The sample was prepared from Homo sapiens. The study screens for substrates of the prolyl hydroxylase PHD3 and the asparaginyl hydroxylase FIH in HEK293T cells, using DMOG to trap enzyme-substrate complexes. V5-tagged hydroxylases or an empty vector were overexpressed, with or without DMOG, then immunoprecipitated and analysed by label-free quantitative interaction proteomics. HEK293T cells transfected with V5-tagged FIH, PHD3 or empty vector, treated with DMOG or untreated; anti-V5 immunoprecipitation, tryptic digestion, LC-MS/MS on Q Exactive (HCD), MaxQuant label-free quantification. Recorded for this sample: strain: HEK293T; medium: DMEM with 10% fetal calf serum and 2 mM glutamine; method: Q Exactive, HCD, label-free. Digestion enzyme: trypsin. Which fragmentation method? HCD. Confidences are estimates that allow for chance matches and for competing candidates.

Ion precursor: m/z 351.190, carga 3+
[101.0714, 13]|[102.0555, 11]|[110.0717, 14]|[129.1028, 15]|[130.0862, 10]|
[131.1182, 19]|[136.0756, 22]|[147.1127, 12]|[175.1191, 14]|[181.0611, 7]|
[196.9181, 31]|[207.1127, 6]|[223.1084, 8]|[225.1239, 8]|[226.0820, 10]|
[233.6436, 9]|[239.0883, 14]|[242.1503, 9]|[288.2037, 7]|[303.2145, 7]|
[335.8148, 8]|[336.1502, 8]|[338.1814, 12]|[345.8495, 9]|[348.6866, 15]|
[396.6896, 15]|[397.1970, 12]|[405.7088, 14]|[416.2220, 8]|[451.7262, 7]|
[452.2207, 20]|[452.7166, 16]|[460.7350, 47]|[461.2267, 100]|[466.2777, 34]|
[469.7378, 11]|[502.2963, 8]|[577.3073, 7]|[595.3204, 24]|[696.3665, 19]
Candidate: LQNTEYRK - very strong, 99%
Formula: C45H74N14O15
Explained intensity: 64%
Taxon: Homo sapiens
Neutral mass: 1050.548 Da
Peak labels: y7-NH3++ (461.2267) | y7-H2O++ (460.7350) | y3 (466.2777) | y4 (595.3204) | Y immonium (136.0756) | y5 (696.3665) | y1-H2O (129.1028) | y5++ (348.6866) | y6++ (405.7088) | Q immonium (101.0714) | y1 (147.1127) | y6-NH3++ (397.1970) | b3-H2O (338.1814) | y7++ (469.7378) | E immonium (102.0555) | y1-NH3 (130.0862) | b2 (242.1503) | y3++ (233.6436) | b2-NH3 (225.1239) | y4-H2O (577.3073) | y2 (303.2145)